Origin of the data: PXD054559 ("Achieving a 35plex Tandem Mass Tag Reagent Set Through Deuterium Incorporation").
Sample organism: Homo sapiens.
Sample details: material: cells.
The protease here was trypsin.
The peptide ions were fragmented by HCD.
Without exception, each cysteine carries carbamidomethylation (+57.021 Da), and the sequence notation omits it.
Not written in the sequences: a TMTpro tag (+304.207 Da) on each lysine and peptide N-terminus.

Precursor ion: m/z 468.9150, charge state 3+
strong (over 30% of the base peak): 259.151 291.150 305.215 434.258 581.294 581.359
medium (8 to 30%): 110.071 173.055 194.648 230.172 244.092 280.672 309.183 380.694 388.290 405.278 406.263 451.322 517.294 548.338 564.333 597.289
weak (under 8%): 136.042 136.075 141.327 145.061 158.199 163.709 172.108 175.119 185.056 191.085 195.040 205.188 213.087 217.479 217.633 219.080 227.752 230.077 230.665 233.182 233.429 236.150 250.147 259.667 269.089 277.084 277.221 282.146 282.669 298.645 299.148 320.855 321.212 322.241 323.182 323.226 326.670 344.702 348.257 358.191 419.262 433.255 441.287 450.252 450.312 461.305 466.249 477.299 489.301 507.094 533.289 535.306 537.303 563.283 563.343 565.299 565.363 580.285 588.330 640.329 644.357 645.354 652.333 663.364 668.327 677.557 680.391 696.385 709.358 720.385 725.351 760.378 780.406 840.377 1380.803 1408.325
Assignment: EM(+31.99)AGDNK
Reliability: probable
Mods: dioxidation on M2 | Calculated monoisotopic mass: 1403.7212 Da | Protein's organism: Homo sapiens | Precursor neutral mass: 1403.723 Da
Matched peaks: y1 451.322, y2 565.363, y3 680.391, b1 434.258, b2 597.289, b3 668.327, b4 725.351, b5 840.377, y2-NH3 548.338, y3-NH3 663.364, y4-NH3 720.385, a1 406.263, a3 640.329, internal-AGD 244.092, cleaved tag 305.215